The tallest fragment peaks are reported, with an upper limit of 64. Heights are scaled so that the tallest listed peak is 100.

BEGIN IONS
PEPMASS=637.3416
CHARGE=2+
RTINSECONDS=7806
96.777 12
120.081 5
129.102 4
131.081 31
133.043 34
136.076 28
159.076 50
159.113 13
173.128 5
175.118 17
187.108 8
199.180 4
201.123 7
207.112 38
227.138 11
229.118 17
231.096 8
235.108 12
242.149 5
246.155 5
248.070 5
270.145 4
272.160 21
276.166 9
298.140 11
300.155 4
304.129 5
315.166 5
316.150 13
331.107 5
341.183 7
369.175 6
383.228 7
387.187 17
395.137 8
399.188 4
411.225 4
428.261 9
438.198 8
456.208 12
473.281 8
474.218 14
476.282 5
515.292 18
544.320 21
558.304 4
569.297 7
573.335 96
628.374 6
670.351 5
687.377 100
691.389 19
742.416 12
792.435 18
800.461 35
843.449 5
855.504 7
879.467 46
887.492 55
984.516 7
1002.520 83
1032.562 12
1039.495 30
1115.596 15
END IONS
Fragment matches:
mz,ion
175.118,y1 +R
276.166,y2 +T
476.282,y4 +SL
573.335,y5 +P
687.377,y6 +N
800.461,y7 +I
887.492,y8 +S
1002.520,y9 +D
1115.596,y10 +L
558.304,y10²⁺
159.076,b2 +SA
272.160,b3 +L
387.187,b4 +D
474.218,b5 +S
670.351,y6-NH3
984.516,y9-H2O
369.175,b4-H2O
456.208,b5-H2O
569.297,b6-H2O
131.081,a2
173.128,int SI-CO
201.123,int SI
229.118,int LD
298.140,int LDS-H2O
300.155,int ALD
315.166,int SIN
316.150,int LDS
Top hit: SALDSINPSLTR, almost certain, 99%
PTMs: none
Elemental formula: C53H92N16O20
Calculated mass: 1272.6674 Da
Error: +1.0 ppm
Bonds covered: 9 of 11
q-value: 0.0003
Observed mass: 1272.669 Da
Residues whose order the peaks leave open: S1-A2, S9-L10

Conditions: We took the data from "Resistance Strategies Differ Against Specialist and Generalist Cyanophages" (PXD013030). Recorded for this sample: organism: Synechococcus; treatment: cyanophage infection. Digestion protease: trypsin. These are HCD spectra acquired on Q Exactive.